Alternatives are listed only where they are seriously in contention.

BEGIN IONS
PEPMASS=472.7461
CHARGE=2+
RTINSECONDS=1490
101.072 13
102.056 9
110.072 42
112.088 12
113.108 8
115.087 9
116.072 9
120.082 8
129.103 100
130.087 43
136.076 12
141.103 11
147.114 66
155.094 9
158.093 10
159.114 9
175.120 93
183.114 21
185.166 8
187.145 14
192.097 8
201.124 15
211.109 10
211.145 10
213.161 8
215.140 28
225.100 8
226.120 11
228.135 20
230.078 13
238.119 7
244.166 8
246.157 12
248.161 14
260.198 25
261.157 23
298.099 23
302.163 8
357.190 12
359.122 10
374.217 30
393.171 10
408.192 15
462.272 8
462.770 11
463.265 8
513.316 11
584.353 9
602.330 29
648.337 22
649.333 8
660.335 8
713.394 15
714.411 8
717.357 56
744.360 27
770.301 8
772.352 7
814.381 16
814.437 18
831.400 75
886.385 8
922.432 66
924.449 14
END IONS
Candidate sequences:
  INDEVQAR | high, 99%
Modifications: none | Elemental formula: C38H65N13O15 | Monoisotopic mass: 943.4723 Da | Error: +5.6 ppm | Matched intensity: 32% | Cleavages seen: 6 of 7 | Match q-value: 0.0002 | From protein: Uncharacterized protein (CAALFM_C207910CA, A0A1D8PI02) | Neutral mass: 943.478 Da | Order not fixed by the main ion series: E4-V5
Annotation: Q immonium 101.072, E immonium 102.056, R-NH3 immonium 112.088, y1-NH3 158.093, y1 175.120, b2-NH3 211.109, b2 228.135, y2 246.157, y3-NH3 357.190, internal NDE 359.122, y3 374.217, y5 602.330, y6 717.357, y7-NH3 814.381, y7 831.400

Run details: The sample originates from Candida albicans. Sample details: material: isolated mitochondria; extract: FASP trypsin digest. The sample was digested using trypsin. Run on LTQ Orbitrap Elite, fragmented with HCD.